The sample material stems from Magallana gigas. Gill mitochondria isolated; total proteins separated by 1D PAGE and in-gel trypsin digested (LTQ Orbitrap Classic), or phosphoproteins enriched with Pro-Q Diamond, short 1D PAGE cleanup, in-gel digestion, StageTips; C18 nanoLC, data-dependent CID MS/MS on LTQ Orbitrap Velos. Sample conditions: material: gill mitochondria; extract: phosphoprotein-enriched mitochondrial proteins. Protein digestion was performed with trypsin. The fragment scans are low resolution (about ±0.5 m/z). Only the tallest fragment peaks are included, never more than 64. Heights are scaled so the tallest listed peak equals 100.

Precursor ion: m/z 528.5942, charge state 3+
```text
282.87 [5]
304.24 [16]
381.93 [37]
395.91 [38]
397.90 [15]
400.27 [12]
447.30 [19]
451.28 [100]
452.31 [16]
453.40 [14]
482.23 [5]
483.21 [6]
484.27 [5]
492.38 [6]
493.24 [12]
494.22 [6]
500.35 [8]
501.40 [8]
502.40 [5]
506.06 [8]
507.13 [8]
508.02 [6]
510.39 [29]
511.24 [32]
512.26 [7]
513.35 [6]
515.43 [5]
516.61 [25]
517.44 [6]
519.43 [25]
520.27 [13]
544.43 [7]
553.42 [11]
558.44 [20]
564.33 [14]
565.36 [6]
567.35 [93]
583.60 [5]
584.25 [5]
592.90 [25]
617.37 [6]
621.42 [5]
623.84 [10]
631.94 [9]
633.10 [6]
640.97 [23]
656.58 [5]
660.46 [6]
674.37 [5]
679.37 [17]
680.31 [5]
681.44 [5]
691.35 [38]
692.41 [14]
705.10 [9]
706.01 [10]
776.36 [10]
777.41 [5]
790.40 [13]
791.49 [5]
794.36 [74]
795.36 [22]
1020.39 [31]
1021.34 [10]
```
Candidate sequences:
  GTLQQYVDDLFER	0.99
PTMs: none
Chemical formula: C70H106N18O24
Monoisotopic mass: 1582.7627 Da
Precursor mass error: -1.2 ppm
Explained intensity: 64%
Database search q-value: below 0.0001
Precursor neutral mass: 1582.761 Da
Order taken from the database: G1-Q4, Q5-Y6, E12-R13
Peaks accounted for:
y_2 304.24
y_3 451.28
y_4 564.33
y_4(2+) 282.87
y_5 679.37
y_6 794.36
y_6(2+) 397.90
y_7(2+) 447.30
y_9(2+) 592.90
b_4 400.27
b_6 691.35
b_7 790.40
b_7(2+) 395.91
b_9 1020.39
b_10(2+) 567.35
b_11(2+) 640.97
y_6-18 776.36
b_6-17 674.37
b_10-18(2+) 558.44
b_11-18(2+) 631.94
y_3 iso1 452.31
y_4 iso1 565.36
y_5 iso1 680.31
b_6 iso1 692.41
y_6-18 iso1 777.41
b_7 iso1 791.49
y_6 iso1 795.36
b_9 iso1 1021.34